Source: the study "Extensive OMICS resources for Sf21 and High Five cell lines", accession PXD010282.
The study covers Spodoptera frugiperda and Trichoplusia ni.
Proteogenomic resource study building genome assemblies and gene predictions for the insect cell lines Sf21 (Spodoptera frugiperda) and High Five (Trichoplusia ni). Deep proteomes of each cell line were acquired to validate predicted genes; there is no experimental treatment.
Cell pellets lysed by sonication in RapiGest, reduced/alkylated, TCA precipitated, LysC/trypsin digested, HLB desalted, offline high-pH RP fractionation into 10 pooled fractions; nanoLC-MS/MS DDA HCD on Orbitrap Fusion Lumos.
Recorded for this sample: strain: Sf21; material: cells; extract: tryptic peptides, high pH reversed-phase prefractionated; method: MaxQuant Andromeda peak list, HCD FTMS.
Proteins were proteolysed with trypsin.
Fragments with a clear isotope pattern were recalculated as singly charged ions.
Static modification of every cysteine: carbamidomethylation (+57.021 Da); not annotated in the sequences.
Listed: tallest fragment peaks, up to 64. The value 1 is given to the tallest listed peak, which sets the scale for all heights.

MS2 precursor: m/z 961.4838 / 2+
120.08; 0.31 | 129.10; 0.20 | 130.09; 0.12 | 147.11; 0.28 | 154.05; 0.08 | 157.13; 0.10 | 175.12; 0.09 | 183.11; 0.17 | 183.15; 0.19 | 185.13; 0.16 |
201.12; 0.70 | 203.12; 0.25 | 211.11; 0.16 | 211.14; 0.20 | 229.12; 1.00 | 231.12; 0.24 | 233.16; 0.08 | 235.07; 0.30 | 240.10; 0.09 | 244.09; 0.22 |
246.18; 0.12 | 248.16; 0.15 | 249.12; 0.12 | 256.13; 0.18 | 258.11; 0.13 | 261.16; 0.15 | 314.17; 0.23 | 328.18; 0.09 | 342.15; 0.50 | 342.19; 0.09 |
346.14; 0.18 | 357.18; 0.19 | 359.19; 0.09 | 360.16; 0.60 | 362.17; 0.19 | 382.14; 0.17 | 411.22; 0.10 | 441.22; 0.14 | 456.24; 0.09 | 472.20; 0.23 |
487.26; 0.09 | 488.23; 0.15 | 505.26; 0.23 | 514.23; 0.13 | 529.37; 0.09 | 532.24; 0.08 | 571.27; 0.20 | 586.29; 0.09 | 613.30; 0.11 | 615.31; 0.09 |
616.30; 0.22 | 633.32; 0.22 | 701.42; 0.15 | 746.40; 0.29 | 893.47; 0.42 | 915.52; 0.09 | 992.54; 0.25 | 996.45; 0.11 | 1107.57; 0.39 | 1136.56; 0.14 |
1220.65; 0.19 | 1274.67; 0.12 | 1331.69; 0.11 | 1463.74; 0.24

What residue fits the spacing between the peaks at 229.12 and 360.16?
Peak-to-peak difference 131.04; matches methionine (M), residue mass 131.04.

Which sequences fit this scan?
EVMVDQLDVFLQQETK
Conf.: 99%

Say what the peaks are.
{"Imm-F": 120.08, "y1-H2O": 129.10, "y1-NH3": 130.09, "y1": 147.11, "a2": 201.12, "int(VM-CO)": 203.12, "b2-H2O": 211.11, "b2": 229.12, "int(VM)": 231.12, "int(FL-CO)": 233.16, "int(QE-H2O)": 240.10, "int(DQ)": 244.09, "y2": 248.16, "int(QE)": 258.11, "int(FL)": 261.16, "int(LDV)": 328.18, "b3-H2O": 342.15, "int(MVD)": 346.14, "int(DQL)": 357.18, "y3-H2O": 359.19, "b3": 360.16, "int(DVF)": 362.17, "b4-H2O": 441.22, "int(VDQL)": 456.24, "int(DQLD)": 472.20, "y4-NH3": 488.23, "y4": 505.26, "y5-H2O": 615.31, "y5-NH3": 616.30, "y5": 633.32, "y6": 746.40, "y7": 893.47, "y8": 992.54, "y9": 1107.57, "y10": 1220.65, "y11-NH3": 1331.69, "y12": 1463.74}